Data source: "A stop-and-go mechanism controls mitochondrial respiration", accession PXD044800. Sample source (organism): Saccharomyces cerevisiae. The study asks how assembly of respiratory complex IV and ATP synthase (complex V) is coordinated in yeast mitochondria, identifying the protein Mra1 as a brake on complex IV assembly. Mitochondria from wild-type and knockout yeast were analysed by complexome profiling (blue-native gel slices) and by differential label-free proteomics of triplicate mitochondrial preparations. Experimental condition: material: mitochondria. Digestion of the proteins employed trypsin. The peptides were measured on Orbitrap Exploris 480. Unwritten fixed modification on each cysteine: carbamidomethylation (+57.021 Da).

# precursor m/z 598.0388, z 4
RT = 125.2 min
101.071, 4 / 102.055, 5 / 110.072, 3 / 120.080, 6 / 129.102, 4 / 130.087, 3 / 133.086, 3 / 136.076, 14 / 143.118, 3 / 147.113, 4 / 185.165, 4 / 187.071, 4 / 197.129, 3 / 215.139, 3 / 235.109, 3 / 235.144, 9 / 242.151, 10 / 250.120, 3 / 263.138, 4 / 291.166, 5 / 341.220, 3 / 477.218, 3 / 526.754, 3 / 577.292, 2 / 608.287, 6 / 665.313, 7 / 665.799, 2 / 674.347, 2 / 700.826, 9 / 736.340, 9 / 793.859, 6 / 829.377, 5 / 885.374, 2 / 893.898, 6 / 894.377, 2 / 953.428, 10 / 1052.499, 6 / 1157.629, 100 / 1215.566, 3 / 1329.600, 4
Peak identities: 147.113 -> y1+, 291.166 -> y3+, 953.428 -> y8+, 477.218 -> y8++, 1052.499 -> y9+, 526.754 -> y9++, 1215.566 -> y10+, 608.287 -> y10++, 1329.600 -> y11+, 665.313 -> y11++, 700.826 -> y12++, 736.340 -> y13++, 793.859 -> y14++, 829.377 -> y15++, 893.898 -> y16++, 242.151 -> b3+, 341.220 -> b4+, 129.102 -> y1-H2O+, 130.087 -> y1-NH3+, 101.071 -> a2+, 187.071 -> int AD, 235.144 -> int VY-CO, 263.138 -> int VY, 102.055 -> imm E, 120.080 -> imm F, 136.076 -> imm Y
Candidates:
1. GALVYVEADAANYVFERDDGSK [99%]
Modified residues: none
Chemical formula: C105H157N27O37
Error: +1.1 ppm
Matched intensity: 52%
Bond coverage: 13 of 21
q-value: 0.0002
Protein: Single-stranded DNA-binding protein RIM1, mitochondrial (RIM1, P32445)
Protein positions: 81-102
Protein's organism: Saccharomyces cerevisiae
Stretches of unproven order: G1-L3, Y5-V6, F15-D19, G20-S21